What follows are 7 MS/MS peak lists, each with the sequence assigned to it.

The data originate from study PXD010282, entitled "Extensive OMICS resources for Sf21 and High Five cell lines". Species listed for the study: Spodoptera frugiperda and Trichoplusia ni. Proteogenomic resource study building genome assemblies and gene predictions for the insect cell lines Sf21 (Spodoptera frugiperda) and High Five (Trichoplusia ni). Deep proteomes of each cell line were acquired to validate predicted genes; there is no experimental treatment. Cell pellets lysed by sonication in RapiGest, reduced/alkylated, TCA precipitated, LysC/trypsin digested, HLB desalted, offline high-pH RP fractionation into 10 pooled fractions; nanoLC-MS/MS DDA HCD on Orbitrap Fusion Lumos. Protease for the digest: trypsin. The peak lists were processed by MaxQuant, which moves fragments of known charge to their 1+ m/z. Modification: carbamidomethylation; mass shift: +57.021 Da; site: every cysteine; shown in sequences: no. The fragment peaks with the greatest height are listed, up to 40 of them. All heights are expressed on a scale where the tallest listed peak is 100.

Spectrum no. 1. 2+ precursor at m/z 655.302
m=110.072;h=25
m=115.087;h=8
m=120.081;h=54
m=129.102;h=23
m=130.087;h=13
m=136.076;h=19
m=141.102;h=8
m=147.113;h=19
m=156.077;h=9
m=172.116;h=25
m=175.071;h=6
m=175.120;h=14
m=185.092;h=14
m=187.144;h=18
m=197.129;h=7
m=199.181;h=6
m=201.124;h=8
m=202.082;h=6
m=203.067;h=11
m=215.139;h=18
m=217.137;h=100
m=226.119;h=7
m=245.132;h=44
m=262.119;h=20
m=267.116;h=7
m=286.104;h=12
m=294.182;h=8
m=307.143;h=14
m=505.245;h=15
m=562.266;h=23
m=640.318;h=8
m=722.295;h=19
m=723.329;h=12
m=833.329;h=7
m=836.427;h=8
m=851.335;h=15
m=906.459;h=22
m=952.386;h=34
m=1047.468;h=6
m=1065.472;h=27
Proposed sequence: MLLTECGPTCK
Probability correct: 99%
Identified fragments: 217.137 a2+, 245.132 b2+, 952.386 y8+, 1065.472 y9+, 562.266 y5+, 129.102 y1-H2O+, 147.113 y1+, 722.295 y6+, 187.144 int(LT-CO), 215.139 int(LT), 851.335 y7+, 505.245 y4+, 307.143 y2+, 130.087 y1-NH3+, 197.129 int(LT-H2O), 833.329 y7-H2O+, 1047.468 y9-H2O+

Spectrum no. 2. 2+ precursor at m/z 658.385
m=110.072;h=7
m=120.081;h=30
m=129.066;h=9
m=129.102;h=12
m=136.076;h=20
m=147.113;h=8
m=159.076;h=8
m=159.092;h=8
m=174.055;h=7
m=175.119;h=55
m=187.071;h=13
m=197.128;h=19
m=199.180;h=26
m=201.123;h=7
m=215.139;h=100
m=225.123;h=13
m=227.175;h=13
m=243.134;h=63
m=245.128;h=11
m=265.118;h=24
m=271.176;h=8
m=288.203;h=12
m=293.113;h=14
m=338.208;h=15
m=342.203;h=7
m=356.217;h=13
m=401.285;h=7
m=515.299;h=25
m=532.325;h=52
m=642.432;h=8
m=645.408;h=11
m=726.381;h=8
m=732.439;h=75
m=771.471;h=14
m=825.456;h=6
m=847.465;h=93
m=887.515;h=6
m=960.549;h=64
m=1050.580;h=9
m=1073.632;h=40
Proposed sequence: EILLDSLPFIR
Probability correct: 99%
Identified fragments: 215.139 a2+, 847.465 y7+, 732.439 y6+, 960.549 y8+, 243.134 b2+, 175.119 y1+, 532.325 y4+, 1073.632 y9+, 120.081 immonium F, 199.180 int(IL-CO), 515.299 y4-NH3+, 338.208 b3-H2O+, 225.123 b2-H2O+, 227.175 int(IL), 356.217 b3+, 288.203 y2+, 245.128 int(PF), 645.408 y5+, 271.176 y2-NH3+, 342.203 int(LLD), 201.123 int(SL)

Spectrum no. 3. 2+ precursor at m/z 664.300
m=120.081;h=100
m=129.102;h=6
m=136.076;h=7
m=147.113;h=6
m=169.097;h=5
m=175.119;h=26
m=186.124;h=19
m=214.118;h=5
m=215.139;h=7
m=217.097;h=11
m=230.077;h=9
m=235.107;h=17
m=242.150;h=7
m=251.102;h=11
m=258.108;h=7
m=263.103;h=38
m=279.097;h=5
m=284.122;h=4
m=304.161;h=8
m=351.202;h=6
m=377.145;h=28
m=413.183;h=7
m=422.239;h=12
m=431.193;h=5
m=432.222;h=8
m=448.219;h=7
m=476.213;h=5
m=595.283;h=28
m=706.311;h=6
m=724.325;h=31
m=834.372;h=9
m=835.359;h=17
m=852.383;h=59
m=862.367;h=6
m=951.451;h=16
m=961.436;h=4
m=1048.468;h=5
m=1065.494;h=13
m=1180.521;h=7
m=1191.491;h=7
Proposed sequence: FDNVQEYQER
Probability correct: 99%
Identified fragments: 120.081 immonium F, 852.383 y6+, 263.103 b2+, 724.325 y5+, 595.283 y4+, 377.145 b3+, 175.119 y1+, 186.124 int(NV-CO), 835.359 y6-NH3+, 235.107 a2+, 951.451 y7+, 1065.494 y8+, 834.372 y6-H2O+, 230.077 int(DN), 432.222 y3+, 304.161 y2+, 1180.521 y9+, 258.108 int(QE), 136.076 immonium Y, 448.219 a4+, 706.311 y5-H2O+, 476.213 b4+, 1048.468 y8-NH3+, 214.118 int(NV)

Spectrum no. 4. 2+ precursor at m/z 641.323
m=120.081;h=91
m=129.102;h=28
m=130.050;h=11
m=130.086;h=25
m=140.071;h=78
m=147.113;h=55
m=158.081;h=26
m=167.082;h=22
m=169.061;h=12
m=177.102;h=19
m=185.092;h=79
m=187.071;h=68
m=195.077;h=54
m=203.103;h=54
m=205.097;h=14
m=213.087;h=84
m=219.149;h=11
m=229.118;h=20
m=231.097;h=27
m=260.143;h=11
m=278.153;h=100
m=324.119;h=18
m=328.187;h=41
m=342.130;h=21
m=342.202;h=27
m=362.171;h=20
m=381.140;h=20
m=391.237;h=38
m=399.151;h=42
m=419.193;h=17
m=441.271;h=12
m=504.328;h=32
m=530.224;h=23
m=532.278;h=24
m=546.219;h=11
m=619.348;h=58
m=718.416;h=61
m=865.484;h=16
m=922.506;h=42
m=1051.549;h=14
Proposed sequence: ETEGFVDLIMK
Probability correct: 99%
Identified fragments: 278.153 y2+, 120.081 immonium F, 213.087 b2-H2O+, 187.071 int(EG), 718.416 y6+, 619.348 y5+, 147.113 y1+, 203.103 a2+, 922.506 y8+, 399.151 b4-H2O+, 328.187 int(VDL), 391.237 y3+, 129.102 y1-H2O+, 231.097 b2+, 342.202 int(DLI), 130.086 y1-NH3+, 342.130 b3-H2O+, 229.118 int(DL), 362.171 int(FVD), 177.102 int(GF-CO), 419.193 int(GFVD), 865.484 y7+, 1051.549 y9+, 205.097 int(GF), 441.271 int(VDLI), 169.061 int(EG-H2O), 546.219 b5-H2O+, 260.143 y2-H2O+

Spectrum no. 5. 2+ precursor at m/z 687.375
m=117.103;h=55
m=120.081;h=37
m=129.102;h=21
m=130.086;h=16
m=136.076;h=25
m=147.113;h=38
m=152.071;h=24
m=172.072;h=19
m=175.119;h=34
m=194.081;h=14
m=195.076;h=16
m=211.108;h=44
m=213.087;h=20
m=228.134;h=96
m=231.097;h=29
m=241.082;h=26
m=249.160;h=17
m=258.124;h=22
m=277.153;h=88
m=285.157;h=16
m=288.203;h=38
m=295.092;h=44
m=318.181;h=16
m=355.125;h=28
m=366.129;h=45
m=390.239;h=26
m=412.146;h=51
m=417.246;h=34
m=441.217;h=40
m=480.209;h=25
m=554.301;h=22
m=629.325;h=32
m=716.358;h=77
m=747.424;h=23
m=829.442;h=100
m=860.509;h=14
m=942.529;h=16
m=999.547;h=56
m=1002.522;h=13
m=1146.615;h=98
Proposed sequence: VQFGILSPDEIR
Probability correct: 99%
Identified fragments: 829.442 y7+, 1146.615 y10+, 228.134 b2+, 716.358 y6+, 999.547 y9+, 211.108 b2-NH3+, 288.203 y2+, 120.081 immonium F, 417.246 y3+, 175.119 y1+, 629.325 y5+, 213.087 int(PD), 942.529 y8+, 318.181 int(FGI)

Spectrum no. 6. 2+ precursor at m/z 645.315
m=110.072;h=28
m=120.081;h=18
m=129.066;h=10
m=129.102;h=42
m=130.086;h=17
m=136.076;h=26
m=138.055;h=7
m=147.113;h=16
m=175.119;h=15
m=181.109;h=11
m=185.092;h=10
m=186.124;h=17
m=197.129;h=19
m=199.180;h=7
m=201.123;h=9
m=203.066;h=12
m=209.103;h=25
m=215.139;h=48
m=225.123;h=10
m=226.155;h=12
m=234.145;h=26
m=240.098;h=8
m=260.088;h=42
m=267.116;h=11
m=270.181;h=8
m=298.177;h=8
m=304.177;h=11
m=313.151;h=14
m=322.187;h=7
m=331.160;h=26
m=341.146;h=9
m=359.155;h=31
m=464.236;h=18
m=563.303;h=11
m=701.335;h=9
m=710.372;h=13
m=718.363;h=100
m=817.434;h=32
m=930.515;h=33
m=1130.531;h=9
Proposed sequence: ELSSYFVTESK
Probability correct: 99%
Identified fragments: 215.139 a2+, 129.102 y1-H2O+, 234.145 y2+, 136.076 immonium Y, 120.081 immonium F, 464.236 y4+, 130.086 y1-NH3+, 147.113 y1+, 710.372 y6+, 563.303 y5+, 225.123 b2-H2O+

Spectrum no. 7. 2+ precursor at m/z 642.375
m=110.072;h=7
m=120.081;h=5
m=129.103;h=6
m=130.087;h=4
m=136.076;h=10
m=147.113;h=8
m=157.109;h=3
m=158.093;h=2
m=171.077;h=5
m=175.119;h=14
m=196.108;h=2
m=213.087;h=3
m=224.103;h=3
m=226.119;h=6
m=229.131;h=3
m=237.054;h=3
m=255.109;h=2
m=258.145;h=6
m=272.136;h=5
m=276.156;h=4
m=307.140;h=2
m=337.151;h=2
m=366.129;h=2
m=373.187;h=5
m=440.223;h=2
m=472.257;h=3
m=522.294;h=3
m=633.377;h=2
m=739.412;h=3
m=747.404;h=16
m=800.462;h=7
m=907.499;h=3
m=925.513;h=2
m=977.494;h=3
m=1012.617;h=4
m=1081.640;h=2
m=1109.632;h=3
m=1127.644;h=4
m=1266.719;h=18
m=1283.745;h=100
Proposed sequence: RDVLPSAVSIAR
Probability correct: 99%
Identified fragments: 1283.745 parent+, 175.119 y1+, 800.462 y8+, 272.136 b2+, 1012.617 y10+, 1127.644 y11+, 907.499 b9-H2O+, 739.412 b7+, 1109.632 b11+, 157.109 y1-H2O+, 229.131 y2-NH3+, 925.513 b9+, 255.109 b2-NH3+, 158.093 y1-NH3+, 1081.640 a11+, 633.377 parent-H2O++